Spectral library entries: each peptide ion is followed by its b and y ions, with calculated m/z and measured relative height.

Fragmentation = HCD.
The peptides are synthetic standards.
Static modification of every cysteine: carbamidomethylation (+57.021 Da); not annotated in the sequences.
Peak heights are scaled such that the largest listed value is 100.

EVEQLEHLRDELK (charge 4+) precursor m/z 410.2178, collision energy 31
- mz[147.1128]=67 (y1)
- mz[229.1183]=3 (b2)
- mz[260.1969]=50 (y2)
- mz[304.1750]=3 (y7(3+))
- mz[330.6874]=4 (y5(2+))
- mz[384.8839]=22 (y9(3+))
- mz[387.2294]=19 (y6(2+))
- mz[389.2395]=5 (y3)
- mz[455.7589]=100 (y7(2+))
- mz[520.2802]=91 (y8(2+))
- mz[567.7988]=5 (b9(2+))
- mz[576.8222]=82 (y9(2+))
- mz[640.8515]=7 (y10(2+))
- mz[660.3675]=10 (y5)
- mz[773.4516]=14 (y6)
- mz[910.5105]=4 (y7)

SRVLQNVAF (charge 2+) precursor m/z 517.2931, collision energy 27
- mz[166.0863]=67 (y1)
- mz[237.1234]=51 (y2)
- mz[244.1404]=2 (b2)
- mz[292.6794]=6 (b5(2+))
- mz[336.1918]=1 (y3)
- mz[343.2088]=2 (b3)
- mz[349.7008]=39 (b6(2+))
- mz[399.2350]=51 (b7(2+))
- mz[434.7536]=6 (b8(2+))
- mz[450.2347]=1 (y4)
- mz[456.2929]=11 (b4)
- mz[578.2933]=1 (y5)
- mz[584.3515]=24 (b5)
- mz[698.3944]=100 (b6)
- mz[797.4628]=94 (b7)
- mz[868.4999]=62 (b8)

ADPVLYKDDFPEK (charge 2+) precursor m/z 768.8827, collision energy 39
- mz[147.1128]=28 (y1)
- mz[187.0713]=11 (b2)
- mz[276.1554]=17 (y2)
- mz[284.1241]=43 (b3)
- mz[373.2082]=100 (y3)
- mz[383.1925]=16 (b4)
- mz[496.2766]=8 (b5)
- mz[520.2766]=50 (y4)
- mz[635.3035]=23 (y5)
- mz[659.3399]=2 (b6)
- mz[675.8506]=2 (y11(2+))
- mz[750.3304]=20 (y6)
- mz[878.4254]=17 (y7)
- mz[1041.4888]=19 (y8)
- mz[1154.5729]=16 (y9)
- mz[1253.6412]=2 (y10)

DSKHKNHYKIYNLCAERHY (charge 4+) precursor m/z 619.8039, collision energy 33
- mz[166.0842]=8 (b3(2+))
- mz[182.0812]=100 (y1)
- mz[238.1242]=14 (y3(2+))
- mz[319.1401]=22 (y2)
- mz[331.1612]=9 (b3)
- mz[418.1794]=25 (y6(2+))
- mz[424.2121]=15 (b7(2+))
- mz[472.2457]=13 (b11(3+))
- mz[475.2412]=33 (y3)
- mz[505.7438]=23 (b8(2+))
- mz[547.9547]=20 (b13(3+))
- mz[569.7913]=18 (b9(2+))
- mz[589.6192]=13 (y13(3+))
- mz[604.2838]=43 (y4)
- mz[613.2746]=16 (y9(2+))
- mz[626.3333]=14 (b10(2+))
- mz[669.8166]=23 (y10(2+))
- mz[670.3318]=31 (y15(3+))
- mz[675.3209]=91 (y5)
- mz[707.8649]=16 (b11(2+))
- mz[710.3580]=24 (b6)
- mz[716.0182]=41 (y16(3+))
- mz[720.0252]=17 (b17(3+))
- mz[733.8641]=29 (y11(2+))
- mz[764.8864]=39 (b12(2+))
- mz[815.3958]=15 (y12(2+))
- mz[821.4285]=24 (b13(2+))
- mz[835.3516]=78 (y6)
- mz[847.4169]=16 (b7)

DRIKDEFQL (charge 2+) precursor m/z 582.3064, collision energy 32
- mz[132.1019]=14 (y1)
- mz[260.1605]=32 (y2)
- mz[272.1353]=29 (b2)
- mz[314.6743]=8 (b5(2+))
- mz[379.1956]=17 (b6(2+))
- mz[385.2194]=33 (b3)
- mz[390.2003]=12 (y6(2+))
- mz[407.2289]=7 (y3)
- mz[452.7298]=49 (b7(2+))
- mz[513.3143]=40 (b4)
- mz[516.7591]=69 (b8(2+))
- mz[524.7929]=23 (y8(2+))
- mz[628.3413]=74 (b5)
- mz[757.3839]=100 (b6)
- mz[779.3934]=3 (y6)
- mz[892.4775]=4 (y7)
- mz[904.4523]=99 (b7)
- mz[1032.5109]=16 (b8)

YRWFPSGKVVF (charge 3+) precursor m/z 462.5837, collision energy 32
- mz[166.0863]=100 (y1)
- mz[253.6292]=2 (b3(2+))
- mz[265.1547]=4 (y2)
- mz[320.1717]=50 (b2)
- mz[367.2158]=19 (y7(2+))
- mz[375.6897]=2 (b5(2+))
- mz[492.3181]=2 (y4)
- mz[506.2510]=44 (b3)
- mz[549.3395]=10 (y5)
- mz[561.2982]=11 (b9(2+))
- mz[610.8324]=4 (b10(2+))
- mz[636.3715]=16 (y6)
- mz[653.3195]=89 (b4)
- mz[733.4243]=13 (y7)
- mz[837.4042]=6 (b6)
- mz[894.4257]=8 (b7)
- mz[1022.5207]=3 (b8)

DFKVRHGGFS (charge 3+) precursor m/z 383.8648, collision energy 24
- mz[106.0499]=56 (y1)
- mz[253.1183]=5 (y2)
- mz[263.1026]=3 (b2)
- mz[323.6872]=1 (b5(2+))
- mz[380.1985]=2 (y7(2+))
- mz[391.1976]=1 (b3)
- mz[392.2166]=8 (b6(2+))
- mz[420.7274]=3 (b7(2+))
- mz[444.2459]=16 (y8(2+))
- mz[449.2381]=55 (b8(2+))
- mz[490.2660]=1 (b4)
- mz[517.7802]=6 (y9(2+))
- mz[522.7723]=100 (b9(2+))
- mz[646.3671]=1 (b5)
- mz[759.3896]=1 (y7)
- mz[783.4260]=2 (b6)
- mz[897.4689]=1 (b8)

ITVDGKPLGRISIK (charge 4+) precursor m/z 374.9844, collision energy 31
- mz[147.1128]=37 (y1)
- mz[215.1390]=13 (b2)
- mz[260.1969]=6 (y2)
- mz[295.1956]=6 (y8(3+))
- mz[337.2214]=3 (y6(2+))
- mz[356.9011]=7 (y10(3+))
- mz[393.7634]=4 (y7(2+))
- mz[395.2434]=14 (y11(3+))
- mz[428.2662]=14 (y12(3+))
- mz[442.2898]=98 (y8(2+))
- mz[461.9488]=10 (y13(3+))
- mz[506.3373]=7 (y9(2+))
- mz[534.8480]=33 (y10(2+))
- mz[592.3615]=97 (y11(2+))
- mz[641.8957]=9 (y12(2+))
- mz[673.4355]=13 (y6)
- mz[786.5196]=12 (y7)
- mz[883.5724]=100 (y8)
- mz[1037.6102]=6 (b10)

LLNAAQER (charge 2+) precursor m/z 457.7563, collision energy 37
- mz[175.1190]=29 (y1)
- mz[227.1754]=15 (b2)
- mz[252.1323]=1 (y4(2+))
- mz[304.1616]=5 (y2)
- mz[341.2183]=5 (b3)
- mz[412.2554]=1 (b4)
- mz[432.2201]=14 (y3)
- mz[503.2572]=31 (y4)
- mz[574.2944]=35 (y5)
- mz[688.3373]=100 (y6)
- mz[801.4213]=16 (y7)

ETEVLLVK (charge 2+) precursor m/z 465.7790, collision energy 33
- mz[147.1128]=67 (y1)
- mz[231.0975]=14 (b2)
- mz[236.6783]=2 (y4(2+))
- mz[246.1812]=79 (y2)
- mz[359.2653]=66 (y3)
- mz[360.1401]=2 (b3)
- mz[401.2577]=2 (y7(2+))
- mz[472.3493]=100 (y4)
- mz[571.4178]=58 (y5)
- mz[700.4603]=44 (y6)
- mz[801.5081]=8 (y7)

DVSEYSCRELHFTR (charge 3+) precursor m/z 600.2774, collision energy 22
- mz[175.1190]=1 (y1)
- mz[215.1026]=24 (b2)
- mz[276.1666]=1 (y2)
- mz[280.6506]=2 (y4(2+))
- mz[302.1347]=3 (b3)
- mz[337.1927]=3 (y5(2+))
- mz[423.2350]=2 (y3)
- mz[431.1772]=1 (b4)
- mz[479.7645]=1 (y7(2+))
- mz[499.2058]=1 (b8(2+))
- mz[559.7798]=2 (y8(2+))
- mz[560.2939]=4 (y4)
- mz[563.7271]=1 (b9(2+))
- mz[603.2958]=10 (y9(2+))
- mz[673.3780]=1 (y5)
- mz[681.2726]=1 (b6)
- mz[684.8275]=17 (y10(2+))
- mz[688.7986]=2 (b11(2+))
- mz[749.3488]=11 (y11(2+))
- mz[762.3328]=1 (b12(2+))
- mz[792.8648]=100 (y12(2+))
- mz[1126.4470]=1 (b9)
- mz[1239.5310]=1 (b10)

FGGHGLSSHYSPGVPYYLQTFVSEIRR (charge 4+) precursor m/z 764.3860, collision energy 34
- mz[175.1190]=20 (y1)
- mz[205.0972]=4 (b2)
- mz[222.6557]=2 (y3(2+))
- mz[262.1186]=3 (b3)
- mz[399.1775]=7 (b4)
- mz[440.7067]=34 (b9(2+))
- mz[444.3041]=3 (y3)
- mz[456.1990]=4 (b5)
- mz[504.2853]=4 (y8(2+))
- mz[522.2383]=16 (b10(2+))
- mz[557.9666]=10 (y13(3+))
- mz[565.7543]=28 (b11(2+))
- mz[568.3146]=3 (y9(2+))
- mz[569.2831]=9 (b6)
- mz[614.2807]=2 (b12(2+))
- mz[624.8566]=7 (y10(2+))
- mz[642.3475]=3 (y16(3+))
- mz[642.7914]=10 (b13(2+))
- mz[656.3151]=4 (b7)
- mz[660.3787]=3 (y5)
- mz[671.3582]=2 (y17(3+))
- mz[683.3269]=2 (b19(3+))
- mz[692.3256]=9 (b14(2+))
- mz[706.3882]=18 (y11(2+))
- mz[743.3471]=9 (b8)
- mz[771.3989]=4 (y19(3+))
- mz[787.9199]=14 (y12(2+))
- mz[822.3837]=2 (b16(2+))
- mz[829.4203]=2 (y21(3+))
- mz[836.4463]=100 (y13(2+))
- mz[880.4060]=14 (b9)
- mz[886.1221]=3 (y23(3+))
- mz[906.5156]=4 (y7)
- mz[914.4912]=15 (y15(2+))
- mz[963.0176]=76 (y16(2+))
- mz[1006.5336]=43 (y17(2+))
- mz[1043.4694]=4 (b10)
- mz[1088.0653]=15 (y18(2+))
- mz[1130.5013]=5 (b11)
- mz[1383.6440]=2 (b14)
- mz[1671.8854]=3 (y13)

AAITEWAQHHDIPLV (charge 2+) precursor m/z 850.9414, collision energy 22
- mz[256.1656]=3 (b3)
- mz[328.2231]=100 (y3)
- mz[441.3072]=6 (y4)
- mz[630.7914]=15 (b11(2+))
- mz[687.3335]=60 (b12(2+))
- mz[723.3622]=9 (y12(2+))
- mz[735.8599]=19 (b13(2+))
- mz[743.3723]=4 (b7)
- mz[779.9042]=6 (y13(2+))
- mz[792.4019]=55 (b14(2+))
- mz[830.4519]=4 (y7)
- mz[1008.4897]=5 (b9)
- mz[1029.5476]=10 (y9)
- mz[1145.5487]=4 (b10)
- mz[1215.6270]=7 (y10)
- mz[1260.5756]=7 (b11)
- mz[1373.6597]=72 (b12)